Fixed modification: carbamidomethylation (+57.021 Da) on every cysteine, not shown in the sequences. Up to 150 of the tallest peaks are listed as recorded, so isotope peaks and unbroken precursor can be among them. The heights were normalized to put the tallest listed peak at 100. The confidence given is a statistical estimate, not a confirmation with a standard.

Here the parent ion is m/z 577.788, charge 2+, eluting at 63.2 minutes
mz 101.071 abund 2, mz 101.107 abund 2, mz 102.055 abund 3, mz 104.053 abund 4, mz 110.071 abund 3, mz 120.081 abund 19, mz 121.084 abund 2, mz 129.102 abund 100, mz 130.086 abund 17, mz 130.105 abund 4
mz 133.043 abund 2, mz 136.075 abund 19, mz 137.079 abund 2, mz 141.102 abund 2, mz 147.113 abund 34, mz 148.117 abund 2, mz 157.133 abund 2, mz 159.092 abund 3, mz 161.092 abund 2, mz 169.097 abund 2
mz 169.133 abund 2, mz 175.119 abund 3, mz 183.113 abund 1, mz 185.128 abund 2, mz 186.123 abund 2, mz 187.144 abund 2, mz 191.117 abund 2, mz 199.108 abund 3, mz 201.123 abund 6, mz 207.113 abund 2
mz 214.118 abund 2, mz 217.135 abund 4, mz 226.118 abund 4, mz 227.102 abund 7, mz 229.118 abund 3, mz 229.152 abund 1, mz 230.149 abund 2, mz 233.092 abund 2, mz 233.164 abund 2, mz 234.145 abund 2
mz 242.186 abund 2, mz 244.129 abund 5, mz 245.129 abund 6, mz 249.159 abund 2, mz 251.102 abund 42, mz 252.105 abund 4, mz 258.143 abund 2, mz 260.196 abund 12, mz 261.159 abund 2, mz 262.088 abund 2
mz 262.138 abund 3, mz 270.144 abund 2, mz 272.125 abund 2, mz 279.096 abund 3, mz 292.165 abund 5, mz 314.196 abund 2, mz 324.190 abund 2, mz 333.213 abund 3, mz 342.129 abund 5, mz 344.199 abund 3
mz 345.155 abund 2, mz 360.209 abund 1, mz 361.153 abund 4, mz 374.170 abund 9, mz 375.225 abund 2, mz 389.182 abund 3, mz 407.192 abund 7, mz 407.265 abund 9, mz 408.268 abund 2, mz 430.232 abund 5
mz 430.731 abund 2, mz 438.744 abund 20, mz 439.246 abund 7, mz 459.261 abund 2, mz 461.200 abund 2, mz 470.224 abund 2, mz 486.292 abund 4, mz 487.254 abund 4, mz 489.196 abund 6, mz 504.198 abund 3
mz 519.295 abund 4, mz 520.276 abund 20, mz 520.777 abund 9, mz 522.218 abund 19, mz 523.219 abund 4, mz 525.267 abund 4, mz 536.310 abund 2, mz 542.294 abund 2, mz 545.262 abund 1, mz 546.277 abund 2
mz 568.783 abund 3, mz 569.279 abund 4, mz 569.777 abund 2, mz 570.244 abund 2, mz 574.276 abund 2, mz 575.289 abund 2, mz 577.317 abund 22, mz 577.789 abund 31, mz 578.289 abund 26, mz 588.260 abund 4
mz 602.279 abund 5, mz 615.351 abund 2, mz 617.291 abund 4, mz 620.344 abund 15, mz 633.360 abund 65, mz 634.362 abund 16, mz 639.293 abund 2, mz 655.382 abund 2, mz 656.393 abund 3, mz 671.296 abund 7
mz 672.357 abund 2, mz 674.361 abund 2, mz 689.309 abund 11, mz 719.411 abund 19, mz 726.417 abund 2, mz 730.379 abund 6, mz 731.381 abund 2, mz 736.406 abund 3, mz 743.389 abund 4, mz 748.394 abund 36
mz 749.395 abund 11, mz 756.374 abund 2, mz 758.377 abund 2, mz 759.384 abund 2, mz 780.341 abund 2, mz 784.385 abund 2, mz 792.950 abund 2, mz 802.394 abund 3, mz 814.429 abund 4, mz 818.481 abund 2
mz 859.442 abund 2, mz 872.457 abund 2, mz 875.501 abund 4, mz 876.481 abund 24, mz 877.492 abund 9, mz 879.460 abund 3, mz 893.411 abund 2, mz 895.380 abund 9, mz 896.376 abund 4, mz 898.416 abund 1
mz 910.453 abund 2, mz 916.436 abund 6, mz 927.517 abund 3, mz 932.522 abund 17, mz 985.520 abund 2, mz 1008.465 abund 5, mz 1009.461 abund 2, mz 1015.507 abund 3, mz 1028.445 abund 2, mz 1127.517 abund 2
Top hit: DYKDPEFLK
Confidence: very high, 99%
Modifications: none; Explained intensity: 69%; Bond coverage: 8 of 8; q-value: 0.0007; Specificity: one end was not made by the enzyme
Peak annotations: 101.107 is immonium K, 102.055 is immonium E, 120.081 is immonium F, 121.084 is immonium F M+1, 129.102 is y1-H2O, 130.086 is y1-NH3, 130.105 is y1-H2O M+1, 136.075 is immonium Y, 137.079 is immonium Y M+1, 147.113 is y1, 148.117 is y1 M+1, 199.108 is internal PE-CO, 227.102 is internal PE, 233.164 is internal FL-CO, 242.186 is y2-H2O, 244.129 is internal KD, 251.102 is a2, 252.105 is a2 M+1, 260.196 is y2, 261.159 is internal FL, 279.096 is b2, 292.165 is internal YK, 342.129 is internal DPE, 374.170 is internal PEF, 389.182 is b3-H2O, 407.192 is b3, 407.265 is y3, 408.268 is y3 M+1, 430.232 is y7-NH3^2, 430.731 is y7-NH3^2 M+1, 438.744 is y7^2, 439.246 is y7^2 M+1, 470.224 is internal KDPE, 487.254 is internal PEFL, 489.196 is internal DPEF, 520.276 is y8^2, 520.777 is y8^2 M+1, 522.218 is b4, 523.219 is b4 M+1, 536.310 is y4, 568.783 is parent-H2O^2, 569.279 is parent-NH3^2, 569.777 is parent-NH3^2 M+1, 577.789 is parent^2, 578.289 is parent^2 M+1, 615.351 is y5-H2O, 633.360 is y5, 634.362 is y5 M+1, 730.379 is y6-H2O, 731.381 is y6-H2O M+1, 748.394 is y6, 749.395 is y6 M+1, 876.481 is y7, 877.492 is y7 M+1, 895.380 is b7, 896.376 is b7 M+1, 1008.465 is b8, 1009.461 is b8 M+1

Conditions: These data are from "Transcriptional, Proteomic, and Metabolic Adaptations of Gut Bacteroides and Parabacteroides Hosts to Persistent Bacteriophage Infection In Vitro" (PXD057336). Proteins were cut into peptides with trypsin. Tandem mass spectra were obtained on Orbitrap Exploris 480 by means of HCD fragmentation.